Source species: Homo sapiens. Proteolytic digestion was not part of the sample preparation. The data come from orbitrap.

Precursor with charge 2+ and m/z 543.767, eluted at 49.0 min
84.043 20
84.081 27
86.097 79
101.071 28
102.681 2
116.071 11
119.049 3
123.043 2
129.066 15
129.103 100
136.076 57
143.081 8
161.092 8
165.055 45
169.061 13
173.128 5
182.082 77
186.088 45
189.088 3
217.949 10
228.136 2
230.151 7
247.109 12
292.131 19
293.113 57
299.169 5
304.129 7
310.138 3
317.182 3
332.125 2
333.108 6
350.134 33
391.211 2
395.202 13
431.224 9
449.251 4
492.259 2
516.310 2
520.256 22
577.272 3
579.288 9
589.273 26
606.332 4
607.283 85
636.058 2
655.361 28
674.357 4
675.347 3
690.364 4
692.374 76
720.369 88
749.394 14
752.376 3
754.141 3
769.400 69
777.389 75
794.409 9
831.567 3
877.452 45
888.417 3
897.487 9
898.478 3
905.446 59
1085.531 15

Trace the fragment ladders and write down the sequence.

A precursor at m/z 543.767 with charge 2+ means a neutral mass of 1085.519 Da.

b ladder as read from the N-terminus, with a proton (1.007) as the base:
b ion 391.211: +390.204 = an unassigned stretch
b ion 520.256: +129.045 = E
b ion 607.283: +87.027 = S
b ion 720.369: +113.086 = L/I
b ion 777.389: +57.020 = G
b ion 905.446: +128.057 = Q
Subtracting water and the last b ion from MH+: 163.07 = Y

Together the steps give [390.204 Da]ESLGQY, with each open stretch written as its mass. Leu and Ile weigh the same, so both are written L.

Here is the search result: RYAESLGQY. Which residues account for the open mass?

RYA accounts for the 390.204 gap (calc. 390.202).
Total: 1085.514 Da calculated, 1085.519 Da from the precursor.

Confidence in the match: 99%
Annotation: immonium E-H2O 84.043, immonium L/I 86.097, immonium Q 101.071, immonium Y 136.076, y1 182.082, internal-GQ 186.088, y2-H2O 292.131, y2-NH3 293.113, internal-LGQ 299.169, y2 310.138, y3-NH3 350.134, b3 391.211, a4 492.259, b4 520.256, a5 579.288, b5-H2O 589.273, b5 607.283, a6 692.374, b6 720.369, a7 749.394, b7 777.389, a8 877.452, b8-NH3 888.417, b8 905.446